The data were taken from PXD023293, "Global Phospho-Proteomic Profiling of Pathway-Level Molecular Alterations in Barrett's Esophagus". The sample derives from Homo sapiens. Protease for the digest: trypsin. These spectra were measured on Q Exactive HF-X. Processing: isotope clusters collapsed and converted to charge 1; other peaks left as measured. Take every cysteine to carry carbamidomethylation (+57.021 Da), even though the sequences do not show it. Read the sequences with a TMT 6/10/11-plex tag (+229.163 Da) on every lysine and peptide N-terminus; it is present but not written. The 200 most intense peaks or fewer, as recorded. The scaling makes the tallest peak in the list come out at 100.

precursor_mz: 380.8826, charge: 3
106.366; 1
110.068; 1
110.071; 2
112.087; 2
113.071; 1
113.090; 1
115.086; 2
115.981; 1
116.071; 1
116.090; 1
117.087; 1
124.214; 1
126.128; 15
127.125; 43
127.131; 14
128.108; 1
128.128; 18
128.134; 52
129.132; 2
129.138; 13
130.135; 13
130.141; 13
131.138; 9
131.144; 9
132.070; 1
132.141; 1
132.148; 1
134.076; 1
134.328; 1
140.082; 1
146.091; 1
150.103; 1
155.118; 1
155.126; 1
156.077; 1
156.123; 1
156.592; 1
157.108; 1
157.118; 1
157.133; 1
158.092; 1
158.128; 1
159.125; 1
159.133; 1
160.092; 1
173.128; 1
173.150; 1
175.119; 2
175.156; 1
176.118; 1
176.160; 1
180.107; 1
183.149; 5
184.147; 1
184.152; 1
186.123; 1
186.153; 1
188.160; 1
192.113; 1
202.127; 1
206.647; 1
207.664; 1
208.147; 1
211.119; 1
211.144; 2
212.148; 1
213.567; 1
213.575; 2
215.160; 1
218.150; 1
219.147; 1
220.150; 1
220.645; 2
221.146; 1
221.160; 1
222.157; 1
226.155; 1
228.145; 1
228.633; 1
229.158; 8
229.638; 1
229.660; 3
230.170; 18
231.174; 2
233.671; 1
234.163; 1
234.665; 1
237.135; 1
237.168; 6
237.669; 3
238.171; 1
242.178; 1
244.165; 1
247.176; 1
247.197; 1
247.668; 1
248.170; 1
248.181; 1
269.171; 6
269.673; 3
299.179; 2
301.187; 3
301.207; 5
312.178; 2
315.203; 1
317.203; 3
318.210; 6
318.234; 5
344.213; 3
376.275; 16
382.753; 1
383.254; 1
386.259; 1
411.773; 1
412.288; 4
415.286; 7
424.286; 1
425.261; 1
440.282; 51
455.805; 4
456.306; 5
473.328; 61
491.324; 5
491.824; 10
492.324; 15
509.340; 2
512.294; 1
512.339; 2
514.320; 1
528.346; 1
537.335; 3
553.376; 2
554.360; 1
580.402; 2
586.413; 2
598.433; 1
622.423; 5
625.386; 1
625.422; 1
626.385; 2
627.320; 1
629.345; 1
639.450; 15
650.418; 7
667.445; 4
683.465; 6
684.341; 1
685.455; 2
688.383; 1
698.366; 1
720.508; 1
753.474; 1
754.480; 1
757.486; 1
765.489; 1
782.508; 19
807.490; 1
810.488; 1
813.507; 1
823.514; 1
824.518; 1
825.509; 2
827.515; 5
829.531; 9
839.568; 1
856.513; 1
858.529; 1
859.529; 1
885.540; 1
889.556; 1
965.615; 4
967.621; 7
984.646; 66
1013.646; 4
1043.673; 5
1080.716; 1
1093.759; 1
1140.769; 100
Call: NLGDSLHR
Reliability: highly likely, 90%
Not ruled out: nothing close
Modifications: only the fixed ones; Chemical formula: C45[13C]4H82N15[15N]O15; Calculated mass: 1139.6250 Da; Precursor error: +0.8 ppm; Intensity explained: 30%; Bond coverage: 7 of 7; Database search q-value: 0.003; Protein match: Tuftelin (TUFT1, Q9NNX1); Species: Homo sapiens; Observed mass: 1139.626 Da
Identified fragments:
ion	m/z
y1	175.119
y2	312.178
y2++	156.592
y3	425.261
y4	512.294
y5	627.320
y6	684.341
b1	344.213
b3	514.320
b4	629.345
y1-H2O	157.108
y1-NH3	158.092
b5-H2O	698.366
imm. H	110.071
imm. R-NH3	112.087
whole tag	230.170
reporter	126.128
reporter	127.125
reporter	127.131
reporter	128.128
reporter	128.134
reporter	129.132
reporter	129.138
reporter	130.135
reporter	130.141
reporter	131.138
reporter	131.144
imm. R-NH3 isotope	113.090
reporter isotope	132.141
reporter isotope	132.148
whole tag isotope	231.174